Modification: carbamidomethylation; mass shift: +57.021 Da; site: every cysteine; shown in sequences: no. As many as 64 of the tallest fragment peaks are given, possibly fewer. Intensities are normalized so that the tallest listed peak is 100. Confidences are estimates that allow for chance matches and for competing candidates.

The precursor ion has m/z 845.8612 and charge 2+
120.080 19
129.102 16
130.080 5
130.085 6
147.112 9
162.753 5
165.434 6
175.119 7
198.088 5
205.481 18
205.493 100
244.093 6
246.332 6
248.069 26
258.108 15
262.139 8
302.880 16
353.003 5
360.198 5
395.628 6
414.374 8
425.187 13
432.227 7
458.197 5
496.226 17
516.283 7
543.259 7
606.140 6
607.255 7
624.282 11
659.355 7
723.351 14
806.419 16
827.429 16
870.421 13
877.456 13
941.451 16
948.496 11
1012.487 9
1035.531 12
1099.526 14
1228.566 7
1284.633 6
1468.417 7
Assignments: 147.112 y1 +K, 425.187 y3 +MM[Oxidation], 496.226 y4 +A, 624.282 y5 +Q, 723.351 y6 +V, 870.421 y7 +F, 941.451 y8 +A, 1012.487 y9 +A, 1099.526 y10 +S, 1228.566 y11 +E, 248.069 b2 +SC, 129.102 y1-H2O, 130.085 y1-NH3, 432.227 y4-CH4SO, 607.255 y5-NH3, 659.355 y6-CH4SO, 806.419 y7-CH4SO, 877.456 y8-CH4SO, 948.496 y9-CH4SO, 1035.531 y10-CH4SO, 120.080 imm(F)
ID: SCTNESAAFVQAMM[Oxidation]K
Certainty: 60%
Competing matches: SCTNESAAFVQAM[Oxidation]MK (confidence 40%)
These differ only in where the modification sits.
Measured neutral mass: 1689.708 Da

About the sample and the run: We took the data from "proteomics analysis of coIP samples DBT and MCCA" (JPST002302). In terms of species, the sample is from Mus musculus. Conditions of this sample: genotype: wild type; treatment: IgG control pull-down. The proteins were cleaved with trypsin. Precursors were fragmented using HCD; instrument: Q Exactive.